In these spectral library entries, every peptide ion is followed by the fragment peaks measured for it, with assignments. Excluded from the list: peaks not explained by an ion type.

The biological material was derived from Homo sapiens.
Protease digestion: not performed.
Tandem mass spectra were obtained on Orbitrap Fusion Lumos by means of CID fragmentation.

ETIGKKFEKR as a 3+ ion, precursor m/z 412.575
175.119	25 y1
213.087	3 b2-H2O
290.166	21 y4++
303.214	28 y2
314.218	5 GKK internal
335.877	18 y8+++
345.700	5 y5-NH3++
354.213	24 y5++
369.561	9 y9+++
418.261	6 y6++
432.256	18 y3
437.767	5 y7-H2O++
438.260	2 y7-NH3++
446.771	100 y7++
458.251	5 b8-H2O++
503.314	32 y8++
522.298	43 b9-H2O++
531.304	7 b9++
533.308	2 KKFE internal
579.325	23 y4
639.383	5 b6-H2O
707.421	7 y5
Confidence: 99%

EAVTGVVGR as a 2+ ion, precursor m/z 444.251
173.092	2 a2
175.119	2 y1
183.076	2 b2-H2O
201.087	4 b2
201.123	1 VT internal
215.114	1 y2-NH3
232.140	39 y2
258.145	2 VTG internal
282.145	8 b3-H2O
294.677	6 y6++
300.155	5 b3
331.209	100 y3
335.206	1 y7-H2O++
344.211	6 y7++
383.192	25 b4-H2O
401.203	4 b4
430.277	9 y4
435.246	1 p-H2O++
458.223	1 b5
487.299	45 y5
539.282	68 b6-H2O
557.293	3 b6
588.346	43 y6
638.351	31 b7-H2O
656.362	2 b7
687.415	7 y7
695.374	1 b8-H2O
Confidence: 99%

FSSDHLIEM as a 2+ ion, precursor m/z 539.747
207.113	3 a2
215.139	2 IE-CO internal
235.108	4 b2
243.134	4 IE internal
261.090	38 y2-H2O
279.101	13 y2
456.217	6 b8-H2O++
465.221	17 b8++
687.310	9 b6
782.376	7 b7-H2O
800.394	100 b7
844.387	12 y7
911.426	3 b8-H2O
929.436	64 b8
931.425	4 y8
Confidence: 99%